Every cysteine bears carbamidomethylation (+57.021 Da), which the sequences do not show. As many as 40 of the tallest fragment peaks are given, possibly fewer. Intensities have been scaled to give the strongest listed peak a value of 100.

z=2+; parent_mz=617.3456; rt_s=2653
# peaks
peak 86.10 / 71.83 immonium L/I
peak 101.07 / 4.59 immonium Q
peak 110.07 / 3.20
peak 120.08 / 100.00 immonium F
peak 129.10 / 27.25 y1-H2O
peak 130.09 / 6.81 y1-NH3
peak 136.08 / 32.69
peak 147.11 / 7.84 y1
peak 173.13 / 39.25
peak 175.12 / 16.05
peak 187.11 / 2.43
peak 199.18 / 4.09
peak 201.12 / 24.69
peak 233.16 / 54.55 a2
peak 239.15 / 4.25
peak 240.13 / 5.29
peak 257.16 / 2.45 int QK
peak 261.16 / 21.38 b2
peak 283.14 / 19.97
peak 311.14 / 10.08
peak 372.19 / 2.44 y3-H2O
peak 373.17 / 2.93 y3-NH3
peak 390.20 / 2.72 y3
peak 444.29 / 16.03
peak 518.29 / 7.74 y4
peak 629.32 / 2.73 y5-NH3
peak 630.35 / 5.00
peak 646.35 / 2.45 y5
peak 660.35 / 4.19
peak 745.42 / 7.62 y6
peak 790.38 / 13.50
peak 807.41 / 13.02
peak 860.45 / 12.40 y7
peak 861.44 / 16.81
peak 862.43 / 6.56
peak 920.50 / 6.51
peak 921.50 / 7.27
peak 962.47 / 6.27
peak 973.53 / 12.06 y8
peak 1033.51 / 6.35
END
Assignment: FLIDVQKQDK (prob. 99%)
Modifications: none
Elemental formula: C56H92N14O17
Share of listed intensity explained: 57%
Cleavages seen: 7 of 9
Neutral mass: 1232.677 Da
Stretches of unproven order: F1-L2, Q8-D9

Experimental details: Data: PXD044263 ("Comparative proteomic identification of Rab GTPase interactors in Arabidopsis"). Organism: Arabidopsis thaliana. The sample: strain: Col-0; material: roots; treatment: naphthyl acetic acid; dose: 5 µM; time: 3 days after treatment (17 days growth); medium: 0.3x Murashige and Skoog, 1% sucrose, liquid; extract: anti-GFP co-immunoprecipitation of crosslinked microsomes. Protein digestion was performed with trypsin. Instrument | Q Exactive.